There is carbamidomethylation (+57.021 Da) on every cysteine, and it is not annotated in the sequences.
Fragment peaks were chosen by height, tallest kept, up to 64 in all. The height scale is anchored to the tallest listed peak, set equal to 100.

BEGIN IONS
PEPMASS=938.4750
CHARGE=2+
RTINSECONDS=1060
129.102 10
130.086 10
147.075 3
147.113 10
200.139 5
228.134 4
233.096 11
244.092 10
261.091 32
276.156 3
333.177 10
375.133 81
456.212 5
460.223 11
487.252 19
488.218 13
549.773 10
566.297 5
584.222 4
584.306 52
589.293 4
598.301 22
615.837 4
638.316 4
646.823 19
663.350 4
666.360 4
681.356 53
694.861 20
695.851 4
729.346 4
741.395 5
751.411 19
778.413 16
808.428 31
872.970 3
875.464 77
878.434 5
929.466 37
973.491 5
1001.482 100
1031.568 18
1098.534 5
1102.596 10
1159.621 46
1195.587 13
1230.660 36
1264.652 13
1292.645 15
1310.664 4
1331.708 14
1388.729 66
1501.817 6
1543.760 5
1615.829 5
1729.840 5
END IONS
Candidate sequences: {"MENLGTAGARPPPPPGGEK": "high"}
PTMs: none
Backbone bonds with an ion: 16 of 18
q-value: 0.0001
From protein: Cell shape determination protein CcmA (MXAN_7475, Q1CVJ5)
Protein positions: 131-149
Identified fragments:
- b10, 1001.482
- b3, 375.133
- y9, 875.464
- y15, 1388.729
- y7, 681.356
- y6, 584.306
- y12, 1159.621
- p-H2O²⁺, 929.466
- y13, 1230.660
- b2, 261.091
- y17²⁺, 808.428
- b12²⁺, 598.301
- y15²⁺, 694.861
- y5, 487.252
- y16²⁺, 751.411
- b13²⁺, 646.823
- y10, 1031.568
- y8, 778.413
- b13, 1292.645
- y14, 1331.708
- b12, 1195.587
- a13, 1264.652
- b4, 488.218
- a2, 233.096
- a4, 460.223
- y3, 333.177
- y1, 147.113
- b11²⁺, 549.773
- y1-NH3, 130.086
- internal-EN, 244.092
- y1-H2O, 129.102
- y11, 1102.596
- y16, 1501.817
- a10, 973.491
- y6-H2O, 566.297
- b16, 1543.760
- internal-NL-CO, 200.139
- b18, 1729.840
- b11, 1098.534
- internal-NL, 228.134
- y14²⁺, 666.360
- y13²⁺, 615.837
- b13-NH3²⁺, 638.316
- y7-H2O, 663.350
- b12-H2O²⁺, 589.293
- y2, 276.156

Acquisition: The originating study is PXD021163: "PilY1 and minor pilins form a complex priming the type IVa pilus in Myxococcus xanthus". Sample source (organism): Myxococcus xanthus DK 1622. Digestion of the proteins employed trypsin. Acquisition was done on Q Exactive.